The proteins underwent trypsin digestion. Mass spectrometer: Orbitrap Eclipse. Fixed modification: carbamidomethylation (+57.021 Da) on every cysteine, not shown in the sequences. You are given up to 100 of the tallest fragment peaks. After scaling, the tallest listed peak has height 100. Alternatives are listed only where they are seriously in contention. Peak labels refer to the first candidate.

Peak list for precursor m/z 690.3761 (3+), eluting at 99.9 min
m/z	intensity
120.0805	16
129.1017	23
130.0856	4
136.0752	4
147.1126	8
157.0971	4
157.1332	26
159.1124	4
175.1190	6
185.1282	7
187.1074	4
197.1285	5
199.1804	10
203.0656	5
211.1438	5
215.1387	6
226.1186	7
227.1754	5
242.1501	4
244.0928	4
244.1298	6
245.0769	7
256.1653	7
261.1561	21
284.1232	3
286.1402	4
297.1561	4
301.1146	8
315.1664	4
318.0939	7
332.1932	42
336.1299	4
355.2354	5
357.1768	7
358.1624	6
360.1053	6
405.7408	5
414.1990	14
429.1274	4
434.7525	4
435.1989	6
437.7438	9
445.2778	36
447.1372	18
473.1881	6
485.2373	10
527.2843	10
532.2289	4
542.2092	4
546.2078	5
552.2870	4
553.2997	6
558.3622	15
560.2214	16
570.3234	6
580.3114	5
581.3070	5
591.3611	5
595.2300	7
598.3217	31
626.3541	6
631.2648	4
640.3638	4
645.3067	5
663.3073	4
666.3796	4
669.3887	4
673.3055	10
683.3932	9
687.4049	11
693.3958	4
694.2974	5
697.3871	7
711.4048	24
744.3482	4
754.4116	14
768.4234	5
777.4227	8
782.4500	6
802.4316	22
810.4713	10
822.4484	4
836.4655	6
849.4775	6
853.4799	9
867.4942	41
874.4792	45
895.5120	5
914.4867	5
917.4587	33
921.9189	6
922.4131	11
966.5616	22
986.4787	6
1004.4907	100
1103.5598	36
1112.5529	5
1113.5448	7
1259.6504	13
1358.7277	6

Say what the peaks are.
147.1126,y1
261.1561,y2
332.1932,y3
445.2778,y4
558.3622,y5
687.4049,y6
802.4316,y7
917.4587,y8
1004.4907,y9
1103.5598,y10
552.2870,y10 2+
1259.6504,y12
1358.7277,y13
914.4867,y17 2+
185.1282,b2
242.1501,b3
357.1768,b4
485.2373,b5
598.3217,b6
711.4048,b7
810.4713,b8
867.4942,b9
966.5616,b10
129.1017,y1-H2O
130.0856,y1-NH3
244.1298,y2-NH3
315.1664,y3-NH3
669.3887,y6-H2O
986.4787,y9-H2O
580.3114,b6-H2O
693.3958,b7-H2O
849.4775,b9-H2O
157.1332,a2
570.3234,a6
157.0971,VG internal
159.1124,VS-CO internal
187.1074,VS internal
199.1804,LI-CO internal
203.0656,SD internal
227.1754,LI internal
244.0928,DQ internal
245.0769,DE internal
256.1653,VGV internal
286.1402,LGD internal
301.1146,GDQ internal
318.0939,SDD internal
355.2354,QLI internal
358.1624,DEI internal
360.1053,DDE internal
414.1990,LGDQ internal
447.1372,SDDE internal
473.1881,DDEI internal

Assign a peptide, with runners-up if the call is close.
ALGDQLIVGVVSDDEIIANK (confidence 99%)

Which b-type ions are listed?
b2, b3, b4, b5, b6, b7, b8, b9 and b10.

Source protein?
Ethanolamine-phosphate cytidylyltransferase (KIW84_033847, A0A9D4XZ43, Pisum sativum), residues 79 to 98.

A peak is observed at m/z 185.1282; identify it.
m/z 185.1282, ion b2, the first 2 residues (AL), charge 1+.

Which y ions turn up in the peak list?
y1, y2, y3, y4, y5, y6, y7, y8, y9, y10, y12, y13 and y17.